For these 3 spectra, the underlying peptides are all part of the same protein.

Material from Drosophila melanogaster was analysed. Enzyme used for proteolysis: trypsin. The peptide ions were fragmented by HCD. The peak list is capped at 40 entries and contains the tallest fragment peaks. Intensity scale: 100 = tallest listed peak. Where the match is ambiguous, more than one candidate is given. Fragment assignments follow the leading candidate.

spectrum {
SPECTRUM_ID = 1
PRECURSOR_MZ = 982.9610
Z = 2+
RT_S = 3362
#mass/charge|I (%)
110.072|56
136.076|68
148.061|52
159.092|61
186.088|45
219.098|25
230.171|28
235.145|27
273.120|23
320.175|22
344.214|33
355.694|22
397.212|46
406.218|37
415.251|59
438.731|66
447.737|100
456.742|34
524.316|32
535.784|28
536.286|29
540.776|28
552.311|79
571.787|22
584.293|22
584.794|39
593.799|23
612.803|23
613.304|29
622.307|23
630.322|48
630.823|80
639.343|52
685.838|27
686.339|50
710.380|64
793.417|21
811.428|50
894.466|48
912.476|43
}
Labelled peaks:
mz,ion
110.07,H immonium
136.08,Y immonium
148.06,y1
159.09,W immonium
186.09,int(GQ)
219.10,y2
230.17,intact tag
273.12,int(SGQ)
344.21,b1
415.25,b2
524.32,a3
540.78,b8-H2O 2+
552.31,b3
584.29,b9-H2O 2+
612.80,b10-H2O 2+
613.30,b10-H2O 2+ isotope
639.34,b4
685.84,b11 2+
710.38,b5
793.42,b6-H2O
811.43,b6
894.47,b7-H2O
912.48,b7
Assignment: (+229.16)-NAHSATTWSGQYVGGAE
Conf.: high

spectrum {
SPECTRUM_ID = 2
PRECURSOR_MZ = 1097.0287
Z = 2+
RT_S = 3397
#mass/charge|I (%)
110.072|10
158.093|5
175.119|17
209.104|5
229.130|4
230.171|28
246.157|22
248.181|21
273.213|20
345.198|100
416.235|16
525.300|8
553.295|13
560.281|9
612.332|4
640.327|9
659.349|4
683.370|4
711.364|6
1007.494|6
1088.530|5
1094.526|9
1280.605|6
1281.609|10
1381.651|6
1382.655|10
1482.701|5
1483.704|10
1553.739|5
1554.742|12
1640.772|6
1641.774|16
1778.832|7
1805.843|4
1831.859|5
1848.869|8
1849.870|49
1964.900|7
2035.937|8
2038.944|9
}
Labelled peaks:
mz,ion
110.07,H immonium
158.09,y1-NH3
175.12,y1
209.10,int(AH)
229.13,y2-NH3
230.17,intact tag
246.16,y2
345.20,b1
416.24,b2
525.30,a3
553.30,b3
560.28,y6
612.33,a4
640.33,b4
659.35,y7
683.37,a5
711.36,b5
1007.49,y10
1094.53,y11
1280.61,y12
1381.65,y13
1382.66,y13 isotope
1482.70,y14
1553.74,y15
1640.77,y16
1848.87,y18
Assignment: (+229.16)-N(+0.98)AHSATTWSGQYVGGAEAR
Conf.: very high

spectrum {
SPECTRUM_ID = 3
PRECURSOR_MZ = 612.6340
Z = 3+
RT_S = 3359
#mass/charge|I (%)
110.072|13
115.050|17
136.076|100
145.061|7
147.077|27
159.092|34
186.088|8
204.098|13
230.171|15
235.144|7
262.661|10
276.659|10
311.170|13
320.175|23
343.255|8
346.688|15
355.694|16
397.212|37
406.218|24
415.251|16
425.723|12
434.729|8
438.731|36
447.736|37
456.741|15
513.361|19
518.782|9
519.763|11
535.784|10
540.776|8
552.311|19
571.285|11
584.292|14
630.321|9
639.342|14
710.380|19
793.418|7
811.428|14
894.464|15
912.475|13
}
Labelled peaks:
mz,ion
110.07,H immonium
115.05,int(GG)
136.08,Y immonium
145.06,int(SG)
147.08,y2
159.09,W immonium
186.09,y3-H2O
204.10,y3
230.17,intact tag
276.66,b3 2+
311.17,b4-H2O 2+
320.18,b4 2+
346.69,b5-H2O 2+
355.69,b5 2+
397.21,b6-H2O 2+
406.22,b6 2+
415.25,b2
447.74,b7-H2O 2+
456.74,b7 2+
540.78,b8-H2O 2+
552.31,b3
584.29,b9-H2O 2+
639.34,b4
710.38,b5
793.42,b6-H2O
811.43,b6
894.46,b7-H2O
912.48,b7
Assignment: (+229.16)-NAHSATTWSGQYVGGA
Conf.: very high

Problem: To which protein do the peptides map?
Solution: Streptavidin (P22629, Streptomyces avidinii).

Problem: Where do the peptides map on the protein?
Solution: NAHSATTWSGQYVGGA (109-124), NAHSATTWSGQYVGGAE (109-125), NAHSATTWSGQYVGGAEAR (109-127).

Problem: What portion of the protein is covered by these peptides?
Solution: covered=19; length=183 residues; coverage=10%